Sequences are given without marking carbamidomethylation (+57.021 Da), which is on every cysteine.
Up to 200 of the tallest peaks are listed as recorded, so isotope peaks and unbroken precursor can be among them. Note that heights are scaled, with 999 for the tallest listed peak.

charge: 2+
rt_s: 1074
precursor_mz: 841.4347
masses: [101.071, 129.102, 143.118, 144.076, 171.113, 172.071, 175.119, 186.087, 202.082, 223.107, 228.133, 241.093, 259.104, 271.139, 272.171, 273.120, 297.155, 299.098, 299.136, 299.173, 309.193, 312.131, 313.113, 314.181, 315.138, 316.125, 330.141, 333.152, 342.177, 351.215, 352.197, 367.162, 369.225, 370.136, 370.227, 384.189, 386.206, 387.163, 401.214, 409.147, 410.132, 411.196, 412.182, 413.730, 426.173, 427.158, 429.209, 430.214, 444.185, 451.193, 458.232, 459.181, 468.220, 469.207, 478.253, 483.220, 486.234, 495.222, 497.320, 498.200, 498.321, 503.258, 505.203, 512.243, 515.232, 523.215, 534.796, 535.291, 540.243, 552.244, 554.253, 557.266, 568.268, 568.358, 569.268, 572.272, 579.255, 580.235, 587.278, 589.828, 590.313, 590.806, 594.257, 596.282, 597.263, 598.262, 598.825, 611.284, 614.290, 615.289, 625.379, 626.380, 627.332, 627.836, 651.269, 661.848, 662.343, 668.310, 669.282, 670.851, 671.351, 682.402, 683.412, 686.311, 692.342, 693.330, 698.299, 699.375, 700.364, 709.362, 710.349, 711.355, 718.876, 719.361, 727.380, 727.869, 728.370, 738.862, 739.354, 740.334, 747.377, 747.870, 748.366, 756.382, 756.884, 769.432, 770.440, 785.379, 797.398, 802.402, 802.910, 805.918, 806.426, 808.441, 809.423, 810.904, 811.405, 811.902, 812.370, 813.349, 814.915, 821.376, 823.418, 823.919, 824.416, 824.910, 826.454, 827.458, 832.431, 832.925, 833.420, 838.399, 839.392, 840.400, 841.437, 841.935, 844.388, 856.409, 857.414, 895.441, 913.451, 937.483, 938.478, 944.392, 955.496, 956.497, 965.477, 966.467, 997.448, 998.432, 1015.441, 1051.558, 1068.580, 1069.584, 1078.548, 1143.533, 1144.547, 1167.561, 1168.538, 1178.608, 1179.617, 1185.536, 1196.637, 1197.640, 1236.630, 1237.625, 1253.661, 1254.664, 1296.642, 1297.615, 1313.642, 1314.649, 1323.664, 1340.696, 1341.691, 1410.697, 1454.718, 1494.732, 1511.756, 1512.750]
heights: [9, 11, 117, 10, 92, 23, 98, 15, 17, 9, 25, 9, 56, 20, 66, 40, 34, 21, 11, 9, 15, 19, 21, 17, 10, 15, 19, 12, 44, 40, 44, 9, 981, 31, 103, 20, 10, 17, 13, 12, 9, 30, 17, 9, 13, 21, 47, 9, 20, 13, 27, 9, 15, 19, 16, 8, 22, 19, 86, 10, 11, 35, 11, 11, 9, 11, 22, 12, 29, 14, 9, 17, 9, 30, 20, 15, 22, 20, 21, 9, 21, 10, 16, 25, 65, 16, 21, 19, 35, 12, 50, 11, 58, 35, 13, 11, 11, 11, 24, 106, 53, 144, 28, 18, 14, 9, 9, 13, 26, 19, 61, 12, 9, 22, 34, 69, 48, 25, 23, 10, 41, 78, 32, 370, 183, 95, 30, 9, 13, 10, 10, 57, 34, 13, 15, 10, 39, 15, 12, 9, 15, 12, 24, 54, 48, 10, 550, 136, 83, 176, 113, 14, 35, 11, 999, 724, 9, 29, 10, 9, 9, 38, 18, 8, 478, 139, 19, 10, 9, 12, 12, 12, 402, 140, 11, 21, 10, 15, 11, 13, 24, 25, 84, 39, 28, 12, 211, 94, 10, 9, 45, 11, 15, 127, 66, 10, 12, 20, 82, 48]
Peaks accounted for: y1 +R at 175.119, y2 +P at 272.171, y3 +P at 369.225, y4 +K at 497.320, y5 +A at 568.358, y6 +G at 625.379, y7 +G at 682.402, y8 +S at 769.432, y9 +G at 826.454, y9 2+ at 413.730, y10 +E at 955.496, y10 2+ at 478.253, y11 +L at 1068.580, y11 2+ at 534.796, y12 +Q at 1196.637, y12 2+ at 598.825, y13 +G at 1253.661, y13 2+ at 627.332, y14 +S at 1340.696, y14 2+ at 670.851, y15 2+ +N at 727.869, y16 +G at 1511.756, y16 2+ at 756.382, y17 2+ +V at 805.918, b2 +AV at 171.113, b3 +G at 228.133, b4 +N at 342.177, b5 +S at 429.209, b6 +G at 486.234, b7 +Q at 614.290, b8 +L at 727.380, b9 +E at 856.409, b15 at 1313.642, b16 +P at 1410.697, y3-H2O at 351.215, y3-NH3 at 352.197, y9-H2O at 808.441, y9-NH3 at 809.423, y10-H2O at 937.483, y11-NH3 at 1051.558, y12-NH3 at 1179.617, y12-NH3 2+ at 590.313, y13-NH3 at 1236.630, y14-NH3 at 1323.664, y14-H2O 2+ at 661.848, y15-NH3 2+ at 719.361, y16-NH3 at 1494.732, y16-H2O 2+ at 747.377, y16-NH3 2+ at 747.870, y17-NH3 2+ at 797.398, b5-H2O at 411.196, b5-NH3 at 412.182, b6-H2O at 468.220, b6-NH3 at 469.207, b7-H2O at 596.282, b7-NH3 at 597.263, b8-H2O at 709.362, b8-NH3 at 710.349, b9-H2O at 838.399, b9-NH3 at 839.392, a2 at 143.118, a4 at 314.181, a5 at 401.214, a8 at 699.375, parent-H2O 2+ at 832.431, parent-NH3 2+ at 832.925, parent 2+ at 841.437, internal GN-CO at 144.076, internal GN at 172.071, internal GQ at 186.087, internal NS at 202.082, internal GNS-H2O at 241.093, internal GNS at 259.104, internal VGN at 271.139, internal SGQ at 273.120, internal GQL at 299.173, internal GNSG at 316.125, internal SGQL at 386.206, internal NSGQ at 387.163, immonium Q at 101.071, y3 13C at 370.227, b5 13C at 430.214, y4 13C at 498.321, b7-NH3 13C at 598.262, b7 13C at 615.289, y6 13C at 626.380, y13 2+ 13C at 627.836, y14-H2O 2+ 13C at 662.343, y14 2+ 13C at 671.351, b8-NH3 13C at 711.355, y15 2+ 13C at 728.370, y16-NH3 2+ 13C at 748.366, y16 2+ 13C at 756.884, y8 13C at 770.440, y17 2+ 13C at 806.426, y9 13C at 827.458, parent-NH3 2+ 13C at 833.420, b9-NH3 13C at 840.400, parent 2+ 13C at 841.935, b9 13C at 857.414, y10 13C at 956.497, y11 13C at 1069.584, y12 13C at 1197.640, y13-NH3 13C at 1237.625, y13 13C at 1254.664, b15 13C at 1314.649, y14 13C at 1341.691, y16 13C at 1512.750
ID: AVGNSGQLEGSGGAKPPR - 0.99
PTMs: none
Calculated monoisotopic mass: 1680.8543 Da
Error: +0.3 ppm
Share of listed intensity explained: 86%
Bond coverage: 17 of 17

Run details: Experimental condition: run type: standard. These are HCD spectra. Source: synthetic peptides.